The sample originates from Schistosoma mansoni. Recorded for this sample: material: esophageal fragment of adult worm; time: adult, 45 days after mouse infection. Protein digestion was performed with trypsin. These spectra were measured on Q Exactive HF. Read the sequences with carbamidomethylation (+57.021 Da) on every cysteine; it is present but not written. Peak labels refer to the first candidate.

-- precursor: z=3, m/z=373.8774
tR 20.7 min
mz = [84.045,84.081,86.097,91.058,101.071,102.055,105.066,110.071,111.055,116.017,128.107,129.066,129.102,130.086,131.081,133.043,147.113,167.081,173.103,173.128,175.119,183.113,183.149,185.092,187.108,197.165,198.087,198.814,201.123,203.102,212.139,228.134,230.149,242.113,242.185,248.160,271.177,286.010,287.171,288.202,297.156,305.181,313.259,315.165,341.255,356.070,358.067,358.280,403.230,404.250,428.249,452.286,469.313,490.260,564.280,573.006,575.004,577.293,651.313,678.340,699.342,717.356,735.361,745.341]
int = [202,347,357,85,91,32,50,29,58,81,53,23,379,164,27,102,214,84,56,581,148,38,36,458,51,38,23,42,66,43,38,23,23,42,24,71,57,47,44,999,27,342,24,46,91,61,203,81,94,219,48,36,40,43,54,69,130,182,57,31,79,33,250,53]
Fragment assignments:
147.113 → y1 +K
248.160 → y2 +T
305.181 → y3 +G
404.250 → y4 +V
564.280 → y5 +C
651.313 → y6 +S
242.185 → b2 +KI
341.255 → b3 +V
469.313 → b4 +Q
129.102 → y1-H2O
130.086 → y1-NH3
230.149 → y2-H2O
287.171 → y3-H2O
452.286 → b4-NH3
699.342 → b6-NH3
313.259 → a3
297.156 → int. VQS-H2O
315.165 → int. VQS
428.249 → int. IVQS
84.045 → imm(Q-NH3)
84.081 → imm(K-NH3)
86.097 → imm(L/I)
101.071 → imm(Q)
133.043 → imm(C(cam))
Suggested sequence: KIVQSCVGTK (99%)
Modifications: only the fixed ones; Monoisotopic mass: 1118.6118 Da; Error: -1.3 ppm; Intensity explained: 40%; Backbone bonds with an ion: 8 of 9; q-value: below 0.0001; Protein's organism: Schistosoma mansoni